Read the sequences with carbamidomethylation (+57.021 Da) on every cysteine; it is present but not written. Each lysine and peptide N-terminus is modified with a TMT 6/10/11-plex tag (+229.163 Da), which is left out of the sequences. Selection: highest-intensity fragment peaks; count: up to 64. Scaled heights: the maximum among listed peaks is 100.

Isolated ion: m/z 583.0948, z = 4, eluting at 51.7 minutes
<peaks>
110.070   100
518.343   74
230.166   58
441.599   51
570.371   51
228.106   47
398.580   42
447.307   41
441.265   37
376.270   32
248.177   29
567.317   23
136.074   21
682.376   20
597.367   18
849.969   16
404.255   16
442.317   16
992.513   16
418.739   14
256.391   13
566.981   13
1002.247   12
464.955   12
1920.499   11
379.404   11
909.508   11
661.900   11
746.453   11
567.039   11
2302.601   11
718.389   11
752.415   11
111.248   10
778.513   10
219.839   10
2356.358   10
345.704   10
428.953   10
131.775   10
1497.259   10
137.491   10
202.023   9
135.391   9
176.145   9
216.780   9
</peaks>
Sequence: VLQHEKQVYDIAAK
Est. probability: 0.99
Close rivals: none
Modified residues: only the fixed ones
Elemental formula: C98[13C]12H180N23[15N]3O28
Theoretical neutral mass: 2328.3774 Da
Cleavages seen: 11 of 13
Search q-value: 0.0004
Protein: Alkyldihydroxyacetonephosphate synthase, peroxisomal (Agps, Q8C0I1)
Position in protein: 464-477
Precursor neutral mass: 2328.350 Da
Residues whose order the peaks leave open: V1-L2, H4-E5
What each peak is: y(1) at 376.270 | y(2) at 447.307 | y(3) at 518.343 | y(5) at 746.453 | y(6) at 909.508 | b(2) at 442.317 | b(3) at 570.371 | b(5)^2 at 418.739 | b(6)^2 at 597.367 | b(6)^3 at 398.580 | b(7)^3 at 441.265 | b(10)^2 at 849.969 | b(10)^3 at 566.981 | b(4)-NH3^2 at 345.704 | int. QHEK at 752.415 | immonium H at 110.070 | immonium Y at 136.074 | tag ion at 230.166 | b(7)^3 13C at 441.599 | b(10)^3 13C at 567.317

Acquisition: Species: Mus musculus. Proteins were subjected to digestion with trypsin. Acquired on Orbitrap Exploris 240 with HCD.